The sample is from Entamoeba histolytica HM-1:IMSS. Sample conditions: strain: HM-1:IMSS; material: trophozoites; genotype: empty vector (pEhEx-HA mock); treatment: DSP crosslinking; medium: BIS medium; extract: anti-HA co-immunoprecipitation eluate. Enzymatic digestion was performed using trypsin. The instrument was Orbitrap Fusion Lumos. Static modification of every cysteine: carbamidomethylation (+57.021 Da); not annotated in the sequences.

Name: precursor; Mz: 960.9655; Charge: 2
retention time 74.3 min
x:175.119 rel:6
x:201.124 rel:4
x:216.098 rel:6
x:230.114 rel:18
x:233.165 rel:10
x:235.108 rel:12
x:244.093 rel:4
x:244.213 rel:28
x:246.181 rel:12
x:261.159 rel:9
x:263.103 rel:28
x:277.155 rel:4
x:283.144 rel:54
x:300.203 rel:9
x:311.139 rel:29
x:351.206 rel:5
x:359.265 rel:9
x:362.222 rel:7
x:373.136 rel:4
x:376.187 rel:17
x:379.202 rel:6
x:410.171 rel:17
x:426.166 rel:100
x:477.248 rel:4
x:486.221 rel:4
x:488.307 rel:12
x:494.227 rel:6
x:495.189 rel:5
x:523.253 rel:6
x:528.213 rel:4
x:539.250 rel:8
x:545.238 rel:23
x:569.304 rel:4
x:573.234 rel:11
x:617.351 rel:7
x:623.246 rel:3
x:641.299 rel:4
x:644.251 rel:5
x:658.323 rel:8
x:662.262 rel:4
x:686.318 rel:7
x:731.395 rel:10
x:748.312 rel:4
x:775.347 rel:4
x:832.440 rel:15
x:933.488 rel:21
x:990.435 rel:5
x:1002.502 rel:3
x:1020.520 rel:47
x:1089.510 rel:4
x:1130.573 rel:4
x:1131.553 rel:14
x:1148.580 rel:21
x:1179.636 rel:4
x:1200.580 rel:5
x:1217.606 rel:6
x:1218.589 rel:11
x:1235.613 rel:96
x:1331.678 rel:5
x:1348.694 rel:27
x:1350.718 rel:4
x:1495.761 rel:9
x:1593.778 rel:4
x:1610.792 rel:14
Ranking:
* YFDFLSQSTTNEELVK (confidence 99%)
Theoretical neutral mass: 1919.9153 Da
Error: +0.6 ppm
Intensity explained: 81%
Cleavages seen: 13 of 15
Explained peaks:
ion	m/z
internal-LS	201.124
internal-SQ	216.098
internal-FL-CO	233.165
internal-FD-CO	235.108
internal-NE	244.093
y2	246.181
internal-FL	261.159
internal-FD	263.103
a2	283.144
b2	311.139
y3	359.265
internal-NEE	373.136
internal-DFL	376.187
internal-FDF	410.171
b3	426.166
internal-NEEL	486.221
y4	488.307
internal-FDFL	523.253
a4	545.238
b4	573.234
y5	617.351
a5	658.323
b5	686.318
y6	731.395
y7	832.440
y8	933.488
y9-H2O	1002.502
y9	1020.520
y10-H2O	1130.573
y10-NH3	1131.553
y10	1148.580
y11-H2O	1217.606
y11-NH3	1218.589
y11	1235.613
y12-NH3	1331.678
y12	1348.694
y13	1495.761
y14-NH3	1593.778
y14	1610.792